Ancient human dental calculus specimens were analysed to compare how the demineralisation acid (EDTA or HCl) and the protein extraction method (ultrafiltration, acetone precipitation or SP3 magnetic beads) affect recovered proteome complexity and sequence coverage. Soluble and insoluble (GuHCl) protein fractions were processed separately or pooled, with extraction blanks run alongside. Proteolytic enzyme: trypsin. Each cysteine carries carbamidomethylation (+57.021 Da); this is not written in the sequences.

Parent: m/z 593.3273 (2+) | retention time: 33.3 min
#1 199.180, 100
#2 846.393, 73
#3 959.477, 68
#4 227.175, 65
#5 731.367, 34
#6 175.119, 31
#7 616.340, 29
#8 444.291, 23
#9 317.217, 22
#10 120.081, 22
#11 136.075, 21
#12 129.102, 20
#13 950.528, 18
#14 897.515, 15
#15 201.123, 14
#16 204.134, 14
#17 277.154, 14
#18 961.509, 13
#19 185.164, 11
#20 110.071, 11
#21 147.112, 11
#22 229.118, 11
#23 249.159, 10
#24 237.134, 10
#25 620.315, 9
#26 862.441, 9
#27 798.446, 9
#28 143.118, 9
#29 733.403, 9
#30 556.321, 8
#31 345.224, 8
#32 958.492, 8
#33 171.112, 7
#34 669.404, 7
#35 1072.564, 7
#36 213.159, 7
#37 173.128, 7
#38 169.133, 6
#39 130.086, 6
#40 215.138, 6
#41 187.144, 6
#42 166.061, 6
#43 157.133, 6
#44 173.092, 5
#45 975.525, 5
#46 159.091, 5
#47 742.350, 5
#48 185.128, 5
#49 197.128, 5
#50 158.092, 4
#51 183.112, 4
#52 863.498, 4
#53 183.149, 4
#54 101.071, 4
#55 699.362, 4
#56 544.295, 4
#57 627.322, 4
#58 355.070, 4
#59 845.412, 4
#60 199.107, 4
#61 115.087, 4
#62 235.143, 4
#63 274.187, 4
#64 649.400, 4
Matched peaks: 175.119 y(1) | 274.187 y(2) | 345.224 y(3) | 444.291 y(4) | 616.340 y(6) | 731.367 y(7) | 846.393 y(8) | 959.477 y(9) | 1072.564 y(10) | 227.175 b(2) | 158.092 y(1)-NH3 | 199.180 a(2) | 143.118 int(VA-CO) | 171.112 int(VA) | 201.123 int(ID-CO) | 229.118 int(ID)
Match: LLIDDGN[Deamidated]VAVR (firm, 98%)
Modified residues: deamidation on N7
Theoretical neutral mass: 1184.6401 Da
Mass error: -0.0 ppm
Bonds covered: 9 of 10
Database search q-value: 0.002